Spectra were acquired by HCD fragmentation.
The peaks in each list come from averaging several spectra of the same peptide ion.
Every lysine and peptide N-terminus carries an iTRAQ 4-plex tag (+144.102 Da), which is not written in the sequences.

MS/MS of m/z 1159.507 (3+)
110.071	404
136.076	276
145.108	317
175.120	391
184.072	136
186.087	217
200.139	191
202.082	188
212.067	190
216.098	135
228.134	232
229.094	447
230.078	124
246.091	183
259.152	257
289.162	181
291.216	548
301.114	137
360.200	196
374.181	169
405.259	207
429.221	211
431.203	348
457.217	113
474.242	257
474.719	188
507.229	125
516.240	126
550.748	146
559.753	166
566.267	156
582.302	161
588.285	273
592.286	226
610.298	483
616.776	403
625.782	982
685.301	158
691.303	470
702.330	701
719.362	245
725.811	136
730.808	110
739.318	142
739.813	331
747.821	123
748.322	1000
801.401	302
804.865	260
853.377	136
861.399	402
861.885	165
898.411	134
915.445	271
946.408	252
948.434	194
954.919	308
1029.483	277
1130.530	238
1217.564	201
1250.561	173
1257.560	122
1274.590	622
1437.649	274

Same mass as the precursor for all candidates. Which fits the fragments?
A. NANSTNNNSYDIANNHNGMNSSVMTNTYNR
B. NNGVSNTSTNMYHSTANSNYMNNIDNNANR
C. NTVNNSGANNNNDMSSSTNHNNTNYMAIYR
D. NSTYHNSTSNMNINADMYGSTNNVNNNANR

D, namely NSTYHNSTSNMNINADMYGSTNNVNNNANR. Matched b and y ions: 3 for A, 6 for B, 5 for C and 27 for D.

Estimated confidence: 99%
Assigned peaks:
110.071 imm. H
136.076 imm. Y
145.108 cleaved tag
175.120 y1
184.072 internal-NS-H2O
186.087 internal-NA
200.139 internal-NI-CO
202.082 internal-NS
216.098 internal-TN
228.134 internal-NI
229.094 internal-NN
246.091 internal-NM
259.152 b1
289.162 y2
301.114 internal-NAD
360.200 y3
374.181 b5 2+
429.221 b3-H2O
431.203 b6 2+
457.217 y4-NH3
474.242 y4
474.719 b7 2+
516.240 b8-H2O 2+
559.753 b9-H2O 2+
582.302 a4
588.285 y5
592.286 b4-H2O
610.298 b4
616.776 b10-H2O 2+
625.782 b10 2+
685.301 y6-NH3
691.303 b11 2+
702.330 y6
739.318 b12-H2O 2+
739.813 b12-NH3 2+
748.322 b12 2+
801.401 y7
804.865 b13 2+
853.377 b14-NH3 2+
861.399 b6
861.885 b14 2+
898.411 y8-NH3
915.445 y8
946.408 b16-NH3 2+
948.434 b7
954.919 b16 2+
1029.483 y9
1130.530 y10
1217.564 y11
1250.561 b10
1257.560 y12-NH3
1274.590 y12
1437.649 y13